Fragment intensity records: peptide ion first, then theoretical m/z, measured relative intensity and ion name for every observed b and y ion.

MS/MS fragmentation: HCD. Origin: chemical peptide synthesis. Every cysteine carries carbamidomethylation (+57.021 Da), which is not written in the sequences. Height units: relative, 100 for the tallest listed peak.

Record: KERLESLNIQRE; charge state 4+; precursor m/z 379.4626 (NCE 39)
- 148.060 26 y1
- 304.162 44 y2
- 328.690 11 b5++
- 372.206 22 b6++
- 428.748 9 b7++
- 432.220 100 y3
- 485.769 11 b8++
- 545.304 25 y4
- 656.373 23 b5
- 659.347 5 y5
- 743.405 14 b6
- 856.489 9 b7

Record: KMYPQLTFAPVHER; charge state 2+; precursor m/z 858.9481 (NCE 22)
- 175.119 13 y1
- 423.206 48 b3
- 637.342 30 y5
- 647.849 32 y11++
- 708.379 15 y6
- 729.380 76 y12++
- 761.401 18 b6
- 794.901 26 y13++
- 855.447 29 y7
- 862.449 10 b7
- 956.495 35 y8
- 1069.579 11 y9
- 1080.555 15 b9
- 1294.690 100 y11
- 1457.754 14 y12
- 1542.777 6 b13

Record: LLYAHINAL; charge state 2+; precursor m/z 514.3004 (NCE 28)
- 132.102 36 y1
- 203.139 25 y2
- 227.175 90 b2
- 299.671 1 b5++
- 317.182 3 y3
- 356.213 1 b6++
- 390.239 4 b3
- 401.216 2 y7++
- 413.235 12 b7++
- 430.266 3 y4
- 448.753 5 b8++
- 457.758 3 y8++
- 461.276 1 b4
- 567.325 22 y5
- 598.335 15 b5
- 638.362 15 y6
- 711.419 8 b6
- 801.425 100 y7
- 825.462 15 b7
- 896.499 20 b8
- 914.509 23 y8